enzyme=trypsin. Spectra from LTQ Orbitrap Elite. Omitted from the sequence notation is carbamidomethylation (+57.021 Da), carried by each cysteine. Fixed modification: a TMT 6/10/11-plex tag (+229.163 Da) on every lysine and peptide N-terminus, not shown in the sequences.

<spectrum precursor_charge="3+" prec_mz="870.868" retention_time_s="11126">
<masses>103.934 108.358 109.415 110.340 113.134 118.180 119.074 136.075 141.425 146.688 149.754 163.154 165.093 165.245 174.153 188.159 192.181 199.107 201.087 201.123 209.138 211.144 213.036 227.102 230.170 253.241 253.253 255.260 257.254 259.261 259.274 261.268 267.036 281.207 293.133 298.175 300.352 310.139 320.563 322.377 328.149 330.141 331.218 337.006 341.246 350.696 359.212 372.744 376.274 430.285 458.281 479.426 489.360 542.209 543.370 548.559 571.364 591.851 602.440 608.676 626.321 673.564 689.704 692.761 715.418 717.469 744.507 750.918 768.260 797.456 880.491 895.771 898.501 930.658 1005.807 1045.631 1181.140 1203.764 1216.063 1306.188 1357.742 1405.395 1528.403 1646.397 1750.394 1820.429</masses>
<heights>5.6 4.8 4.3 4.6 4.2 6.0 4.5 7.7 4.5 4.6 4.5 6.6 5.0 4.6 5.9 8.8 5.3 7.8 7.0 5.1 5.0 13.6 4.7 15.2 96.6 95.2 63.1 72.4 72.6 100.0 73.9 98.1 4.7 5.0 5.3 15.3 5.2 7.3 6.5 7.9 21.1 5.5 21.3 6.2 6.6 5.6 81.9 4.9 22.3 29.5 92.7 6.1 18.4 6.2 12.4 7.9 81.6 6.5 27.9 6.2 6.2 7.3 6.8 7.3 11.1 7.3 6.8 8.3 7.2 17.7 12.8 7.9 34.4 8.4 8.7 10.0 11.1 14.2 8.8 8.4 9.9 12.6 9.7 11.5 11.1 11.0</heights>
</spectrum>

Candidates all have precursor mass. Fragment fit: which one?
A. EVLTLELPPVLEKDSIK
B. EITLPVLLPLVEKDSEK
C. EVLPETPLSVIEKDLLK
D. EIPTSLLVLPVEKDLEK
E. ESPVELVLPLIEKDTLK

EVLPETPLSVIEKDLLK, listed as C. The number of matched b and y ions is 5 for A, 2 for B, 10 for C, 2 for D and 3 for E.

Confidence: very strong
Annotation:
* 376.274 = y1
* 489.360 = y2
* 602.440 = y3
* 717.469 = y4
* 1203.764 = y6
* 359.212 = b1
* 458.281 = b2
* 571.364 = b3
* 797.456 = b5
* 898.501 = b6
* 880.491 = b6-H2O
* 331.218 = a1
* 430.285 = a2
* 543.370 = a3
* 298.175 = internal PLS
* 310.139 = internal PET-H2O
* 328.149 = internal PET
* 715.418 = internal IEKD
* 230.170 = cleaved tag